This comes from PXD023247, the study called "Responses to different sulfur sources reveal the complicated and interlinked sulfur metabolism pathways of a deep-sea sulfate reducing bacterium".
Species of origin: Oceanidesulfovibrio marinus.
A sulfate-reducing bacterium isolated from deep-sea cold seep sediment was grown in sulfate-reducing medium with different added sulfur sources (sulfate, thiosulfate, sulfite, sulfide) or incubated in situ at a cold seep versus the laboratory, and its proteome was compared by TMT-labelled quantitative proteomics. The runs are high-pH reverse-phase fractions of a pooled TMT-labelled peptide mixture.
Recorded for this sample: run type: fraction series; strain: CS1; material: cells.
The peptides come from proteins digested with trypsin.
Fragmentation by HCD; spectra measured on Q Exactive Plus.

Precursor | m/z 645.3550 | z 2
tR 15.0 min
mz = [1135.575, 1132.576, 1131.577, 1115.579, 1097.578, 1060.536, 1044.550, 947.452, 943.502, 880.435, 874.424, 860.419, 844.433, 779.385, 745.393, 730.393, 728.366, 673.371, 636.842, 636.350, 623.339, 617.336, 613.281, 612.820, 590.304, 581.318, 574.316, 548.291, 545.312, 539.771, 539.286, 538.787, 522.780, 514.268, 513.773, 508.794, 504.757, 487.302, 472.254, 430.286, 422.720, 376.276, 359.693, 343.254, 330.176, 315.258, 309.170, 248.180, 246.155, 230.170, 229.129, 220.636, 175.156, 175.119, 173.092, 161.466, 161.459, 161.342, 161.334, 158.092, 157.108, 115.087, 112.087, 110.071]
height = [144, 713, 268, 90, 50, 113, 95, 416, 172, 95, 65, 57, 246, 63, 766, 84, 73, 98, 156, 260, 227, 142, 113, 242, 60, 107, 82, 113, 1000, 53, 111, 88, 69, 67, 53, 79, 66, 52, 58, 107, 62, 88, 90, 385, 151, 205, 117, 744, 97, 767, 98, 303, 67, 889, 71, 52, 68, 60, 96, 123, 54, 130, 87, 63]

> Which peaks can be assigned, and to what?
175.12: y1 | 246.16: y2 | 617.34: y6 | 309.17: y6++ | 745.39: y7 | 860.42: y8 | 947.45: y9 | 343.25: b1 | 430.29: b2 | 545.31: b3 | 673.37: b4 | 730.39: b5 | 844.43: b6 | 943.50: b7 | 1044.55: b8 | 1115.58: b9 | 157.11: y1-H2O | 158.09: y1-NH3 | 229.13: y2-NH3 | 330.18: y3-NH3 | 728.37: y7-NH3 | 1097.58: b9-H2O | 315.26: a1 | 636.35: precursor-H2O++ | 636.84: precursor-NH3++ | 173.09: internal-TA | 112.09: Imm-R-NH3 | 230.17: tag ion

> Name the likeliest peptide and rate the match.
[+229.1629]-LSDQGNVTAR (0.99)

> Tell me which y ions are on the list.
y1, y2, y6, y7, y8 and y9.

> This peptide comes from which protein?
Copper resistance protein B (E8L03_02420, A0ABX6NBX4), residues 198 to 207.

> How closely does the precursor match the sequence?
The m/z should be 645.3542 in theory, so the error is +1.3 ppm.